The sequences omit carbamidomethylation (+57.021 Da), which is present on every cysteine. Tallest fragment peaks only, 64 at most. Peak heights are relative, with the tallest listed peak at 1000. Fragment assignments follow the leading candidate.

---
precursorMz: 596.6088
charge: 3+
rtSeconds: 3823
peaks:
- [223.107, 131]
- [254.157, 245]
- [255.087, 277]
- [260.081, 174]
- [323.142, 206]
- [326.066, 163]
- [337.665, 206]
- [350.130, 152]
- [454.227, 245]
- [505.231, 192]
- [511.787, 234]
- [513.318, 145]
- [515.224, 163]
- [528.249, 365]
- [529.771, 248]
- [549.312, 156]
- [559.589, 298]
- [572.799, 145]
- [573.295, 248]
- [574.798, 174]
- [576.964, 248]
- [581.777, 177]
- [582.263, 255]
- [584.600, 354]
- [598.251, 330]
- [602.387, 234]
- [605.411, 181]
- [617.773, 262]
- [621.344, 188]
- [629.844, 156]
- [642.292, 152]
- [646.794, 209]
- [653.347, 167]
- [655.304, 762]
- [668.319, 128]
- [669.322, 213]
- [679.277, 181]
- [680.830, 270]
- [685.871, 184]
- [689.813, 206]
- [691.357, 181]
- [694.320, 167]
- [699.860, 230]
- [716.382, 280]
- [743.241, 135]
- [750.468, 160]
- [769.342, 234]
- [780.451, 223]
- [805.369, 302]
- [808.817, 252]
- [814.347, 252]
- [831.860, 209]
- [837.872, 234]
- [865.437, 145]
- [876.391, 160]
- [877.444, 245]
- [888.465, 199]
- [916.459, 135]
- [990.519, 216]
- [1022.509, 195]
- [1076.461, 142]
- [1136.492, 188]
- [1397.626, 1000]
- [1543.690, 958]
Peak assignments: 505.231 = y4, 805.369 = y6, 655.304 = y11²⁺, 1543.690 = y13, 837.872 = y14²⁺, 642.292 = b11²⁺, 646.794 = y11-NH3²⁺, 689.813 = y12-H2O²⁺
Proposed sequence: LMFSFSGNVHYQDSR
Confidence in the match: 90%
Mods: none; Monoisotopic mass: 1786.8097 Da; Share of listed intensity explained: 19%; Bonds covered: 5 of 14; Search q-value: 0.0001; Protein: Outer membrane receptor for ferrienterochelin and colicins (SAMN05444388_108106, A0A1M5RDD6); Organism: Flavobacterium johnsoniae; Residues the ladder does not order: F3-S4, F5-V9, H10-Y11, Q12-R15

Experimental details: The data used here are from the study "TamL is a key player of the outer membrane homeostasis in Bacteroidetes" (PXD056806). Organism: Flavobacterium johnsoniae. Sample conditions: medium: CYE medium. The sample was digested using trypsin. These spectra were measured on timsTOF Pro.